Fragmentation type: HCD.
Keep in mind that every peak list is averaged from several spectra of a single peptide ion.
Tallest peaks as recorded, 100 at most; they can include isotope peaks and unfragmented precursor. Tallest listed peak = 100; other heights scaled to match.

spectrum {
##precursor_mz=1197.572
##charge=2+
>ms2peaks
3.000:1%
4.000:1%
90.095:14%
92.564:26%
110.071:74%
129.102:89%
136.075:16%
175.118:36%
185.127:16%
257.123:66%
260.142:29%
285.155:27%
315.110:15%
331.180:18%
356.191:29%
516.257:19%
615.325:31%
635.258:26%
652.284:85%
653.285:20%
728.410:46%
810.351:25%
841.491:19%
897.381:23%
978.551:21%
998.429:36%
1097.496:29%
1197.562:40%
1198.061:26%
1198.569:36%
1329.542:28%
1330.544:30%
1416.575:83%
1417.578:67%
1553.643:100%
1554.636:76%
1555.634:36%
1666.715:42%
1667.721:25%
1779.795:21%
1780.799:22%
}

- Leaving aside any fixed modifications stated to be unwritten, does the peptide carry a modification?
  Yes, it is modified: carbamidomethylation on C20.

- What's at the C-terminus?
  Arginine, R.

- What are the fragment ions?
  175.118 [y1 +R]; 652.284 [y5]; 810.351 [y7 +GT]; 897.381 [y8 +S]; 998.429 [y9 +T]; 1097.496 [y10 +V]; 1329.542 [y12 +CE]; 1416.575 [y13 +S]; 1553.643 [y14 +H]; 1666.715 [y15 +L]; 1779.795 [y16 +L]; 260.142 [b2 +MK]; 331.180 [b3 +A]; 516.257 [b5 +NA]; 615.325 [b6 +V]; 728.410 [b7 +L]; 841.491 [b8 +L]; 978.551 [b9 +H]; 635.258 [y5-NH3]; 1197.562 [parent^2]; 257.123 [int(ANA)]; 285.155 [int(NAV)]; 315.110 [int(PGC(cam))]; 356.191 [int(ANAV)]; 110.071 [immonium H]; 136.075 [immonium Y]; 653.285 [y5 13C]; 1198.061 [parent^2 13C]; 1198.569 [parent^2 13C2]; 1330.544 [y12 13C]; 1417.578 [y13 13C]; 1554.636 [y14 13C]; 1555.634 [y14 13C2]; 1667.721 [y15 13C]; 1780.799 [y16 13C]

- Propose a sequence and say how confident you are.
  #1 MKANAVLLHSCEVTSGTPGC(cam)YR (confidence 0.99)

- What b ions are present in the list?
  b2, b3, b5, b6, b7, b8 and b9.

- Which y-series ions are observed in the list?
  y1, y5, y7, y8, y9, y10, y12, y13, y14, y15 and y16.

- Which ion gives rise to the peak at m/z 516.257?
  Ion b5 is the peak at m/z 516.257: the first 5 residues (MKANA), charge 1+.

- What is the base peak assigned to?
  m/z 1553.643 is y14: the last 14 residues (HSCEVTSGTPGCYR), charge 1+.